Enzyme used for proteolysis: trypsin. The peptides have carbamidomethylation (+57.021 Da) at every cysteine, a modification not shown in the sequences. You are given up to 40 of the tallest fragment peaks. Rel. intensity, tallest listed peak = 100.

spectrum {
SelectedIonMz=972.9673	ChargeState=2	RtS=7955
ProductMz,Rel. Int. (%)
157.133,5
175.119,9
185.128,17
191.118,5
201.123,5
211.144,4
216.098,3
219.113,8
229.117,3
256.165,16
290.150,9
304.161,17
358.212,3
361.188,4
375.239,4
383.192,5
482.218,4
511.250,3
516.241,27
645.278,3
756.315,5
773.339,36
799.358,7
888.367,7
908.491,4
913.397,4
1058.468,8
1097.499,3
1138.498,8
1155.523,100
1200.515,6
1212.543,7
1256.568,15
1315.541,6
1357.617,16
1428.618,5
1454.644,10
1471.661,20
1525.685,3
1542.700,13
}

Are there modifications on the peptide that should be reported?
No, there is none to report.

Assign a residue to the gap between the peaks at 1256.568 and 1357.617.
The difference is 101.049, which corresponds to threonine (T), residue mass 101.048.

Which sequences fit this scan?
LAAFANTTPGLDQYCFR 99%

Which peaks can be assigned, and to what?
a2: 157.133
y1: 175.119
b2: 185.128
internal-AF-CO: 191.118
internal-LD-CO: 201.123
internal-NT: 216.098
internal-AF: 219.113
internal-LD: 229.117
b3: 256.165
internal-AAF: 290.150
internal-AAFA: 361.188
internal-PGLD: 383.192
y3: 482.218
internal-PGLDQ: 511.250
y4: 645.278
y5-NH3: 756.315
y5: 773.339
y6: 888.367
y8: 1058.468
y9-NH3: 1138.498
y9: 1155.523
y10: 1256.568
y11: 1357.617
y12-NH3: 1454.644
y12: 1471.661
y13-NH3: 1525.685
y13: 1542.700

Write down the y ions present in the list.
y1, y3, y4, y5, y6, y8, y9, y10, y11, y12 and y13.

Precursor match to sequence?
The mass error is 0.0 ppm, as the calculated m/z is 972.9673.

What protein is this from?
T-complex protein 1 subunit delta (G4VHD9), residues 433 to 449.